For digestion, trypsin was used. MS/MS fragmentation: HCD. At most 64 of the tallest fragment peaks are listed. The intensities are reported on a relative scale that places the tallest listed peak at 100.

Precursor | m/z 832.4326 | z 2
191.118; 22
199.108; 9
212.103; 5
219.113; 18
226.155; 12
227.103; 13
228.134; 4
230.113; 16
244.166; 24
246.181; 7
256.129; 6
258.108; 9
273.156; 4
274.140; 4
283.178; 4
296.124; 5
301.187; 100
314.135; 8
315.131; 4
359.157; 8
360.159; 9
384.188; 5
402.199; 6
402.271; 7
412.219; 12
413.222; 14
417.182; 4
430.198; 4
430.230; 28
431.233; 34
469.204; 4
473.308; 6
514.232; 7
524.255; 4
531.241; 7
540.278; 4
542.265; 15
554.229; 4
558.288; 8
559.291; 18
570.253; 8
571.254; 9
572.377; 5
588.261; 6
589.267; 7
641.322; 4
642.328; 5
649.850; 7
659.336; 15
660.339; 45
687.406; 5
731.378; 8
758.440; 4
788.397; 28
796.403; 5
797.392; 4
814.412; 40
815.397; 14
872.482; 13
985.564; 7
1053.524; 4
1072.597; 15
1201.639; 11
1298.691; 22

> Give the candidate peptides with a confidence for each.
1. AFFPESLNADVAGVVK	0.90

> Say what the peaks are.
y13 (1298.691) | a2 (191.118) | b2 (219.113) | y11 (1072.597) | y9 (872.482) | y12 (1201.639) | internal PES (314.135) | y13^2+ (649.850) | y10 (985.564) | y2 (246.181) | y4 (402.271) | y5 (473.308) | y6 (572.377) | y7 (687.406) | internal PES-18 (296.124) | y8 (758.440) | internal VAG (228.134)

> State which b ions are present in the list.
b2.